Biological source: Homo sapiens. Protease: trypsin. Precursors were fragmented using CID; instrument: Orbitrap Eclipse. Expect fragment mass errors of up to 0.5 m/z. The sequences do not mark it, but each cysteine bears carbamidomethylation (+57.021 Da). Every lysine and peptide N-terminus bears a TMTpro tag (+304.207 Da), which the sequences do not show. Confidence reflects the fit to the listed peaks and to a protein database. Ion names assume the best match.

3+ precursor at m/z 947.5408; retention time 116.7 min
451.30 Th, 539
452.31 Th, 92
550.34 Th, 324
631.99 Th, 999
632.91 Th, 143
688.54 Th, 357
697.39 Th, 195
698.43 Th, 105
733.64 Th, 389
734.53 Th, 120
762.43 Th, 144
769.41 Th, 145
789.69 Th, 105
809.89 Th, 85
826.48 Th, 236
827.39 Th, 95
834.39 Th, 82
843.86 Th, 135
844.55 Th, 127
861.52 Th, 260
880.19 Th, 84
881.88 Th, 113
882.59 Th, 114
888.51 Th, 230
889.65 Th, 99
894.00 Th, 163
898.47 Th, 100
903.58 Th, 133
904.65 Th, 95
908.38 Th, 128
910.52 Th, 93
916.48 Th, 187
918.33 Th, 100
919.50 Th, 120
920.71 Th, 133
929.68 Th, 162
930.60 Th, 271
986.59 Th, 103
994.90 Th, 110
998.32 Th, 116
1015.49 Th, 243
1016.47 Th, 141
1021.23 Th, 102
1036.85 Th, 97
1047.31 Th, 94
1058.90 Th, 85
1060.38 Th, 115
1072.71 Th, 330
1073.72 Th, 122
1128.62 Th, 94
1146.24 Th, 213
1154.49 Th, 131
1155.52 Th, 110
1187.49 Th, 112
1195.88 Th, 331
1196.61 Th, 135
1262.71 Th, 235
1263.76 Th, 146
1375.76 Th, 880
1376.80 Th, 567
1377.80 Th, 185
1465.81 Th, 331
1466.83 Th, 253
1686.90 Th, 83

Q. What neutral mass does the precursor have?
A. The neutral mass is 2839.601 Da, from (m/z − 1.00728) × 3.

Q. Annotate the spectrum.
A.
* 451.30 = y1
* 550.34 = y2
* 697.39 = y3
* 826.48 = y4
* 1465.81 = y10
* 733.64 = y10^2+
* 903.58 = y13^2+
* 888.51 = b5
* 1262.71 = b8
* 631.99 = b8^2+
* 1375.76 = b9
* 688.54 = b9^2+
* 1686.90 = b12
* 843.86 = b12^2+
* 1072.71 = b16^2+
* 1146.24 = b17^2+
* 1195.88 = b18^2+
* 452.31 = y1 iso1
* 698.43 = y3 iso1
* 827.39 = y4 iso1
* 889.65 = b5 iso1
* 1263.76 = b8 iso1
* 1376.80 = b9 iso1
* 1466.83 = y10 iso1

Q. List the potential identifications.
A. QLQDVFNLLPDVSLQEFVK
How sure: almost certain
Runners-up: none found

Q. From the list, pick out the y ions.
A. y1, y2, y3, y4, y10 and y13.